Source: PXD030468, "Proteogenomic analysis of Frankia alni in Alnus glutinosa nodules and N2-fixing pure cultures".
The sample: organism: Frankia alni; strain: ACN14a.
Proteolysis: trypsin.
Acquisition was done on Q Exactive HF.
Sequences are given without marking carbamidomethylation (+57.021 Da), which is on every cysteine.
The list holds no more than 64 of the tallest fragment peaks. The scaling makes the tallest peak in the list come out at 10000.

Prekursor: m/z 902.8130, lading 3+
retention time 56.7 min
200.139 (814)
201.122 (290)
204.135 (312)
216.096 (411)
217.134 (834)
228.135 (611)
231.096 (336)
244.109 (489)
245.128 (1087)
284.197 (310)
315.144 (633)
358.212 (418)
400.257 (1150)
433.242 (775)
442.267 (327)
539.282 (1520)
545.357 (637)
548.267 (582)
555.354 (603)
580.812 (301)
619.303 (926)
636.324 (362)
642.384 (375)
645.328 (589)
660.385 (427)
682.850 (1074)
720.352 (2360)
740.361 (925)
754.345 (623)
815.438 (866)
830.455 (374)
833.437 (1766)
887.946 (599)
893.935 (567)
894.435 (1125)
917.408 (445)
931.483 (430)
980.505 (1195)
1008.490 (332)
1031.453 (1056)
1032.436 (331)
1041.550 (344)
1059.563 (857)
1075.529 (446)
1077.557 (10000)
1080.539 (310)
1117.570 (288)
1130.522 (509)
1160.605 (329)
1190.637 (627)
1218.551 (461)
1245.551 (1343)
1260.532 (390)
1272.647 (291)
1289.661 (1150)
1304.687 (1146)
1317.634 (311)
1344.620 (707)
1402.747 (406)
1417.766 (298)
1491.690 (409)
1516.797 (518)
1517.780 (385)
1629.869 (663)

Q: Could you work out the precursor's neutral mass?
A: Using (m/z − 1.00728) × 3, the mass is 2705.417 Da.

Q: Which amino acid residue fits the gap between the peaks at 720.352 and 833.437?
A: For a gap of 113.085, the match is leucine or isoleucine (L/I), with residue mass 113.084.

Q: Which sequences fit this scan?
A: AKIELSSTTQTEINLPFITADASGAK (prob. 99%)

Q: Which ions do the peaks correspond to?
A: 200.139: b2, 201.122: y2-NH3, 216.096: int. ASG, 217.134: int. PF-CO, 228.135: int. IN, 231.096: int. TE, 245.128: int. PF, 358.212: int. LPF, 433.242: y5, 442.267: b4, 539.282: y11 2+, 548.267: y6, 555.354: b5, 580.812: b11 2+, 619.303: y7, 636.324: b12-H2O 2+, 642.384: b6, 645.328: b12 2+, 720.352: y8, 815.438: b15 2+, 830.455: b8, 833.437: y9, 980.505: y10, 1041.550: b10-H2O, 1059.563: b10, 1077.557: y11, 1160.605: b11, 1190.637: y12, 1272.647: b12-NH3, 1289.661: b12, 1304.687: y13, 1402.747: b13, 1417.766: y14, 1516.797: b14, 1629.869: b15

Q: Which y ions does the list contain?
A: y5, y6, y7, y8, y9, y10, y11, y12, y13 and y14.

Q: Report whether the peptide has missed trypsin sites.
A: Missed cleavages: 1; C-terminal to K2.

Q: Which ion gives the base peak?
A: The ion y11 accounts for m/z 1077.557: the last 11 residues (PFITADASGAK), charge 1+.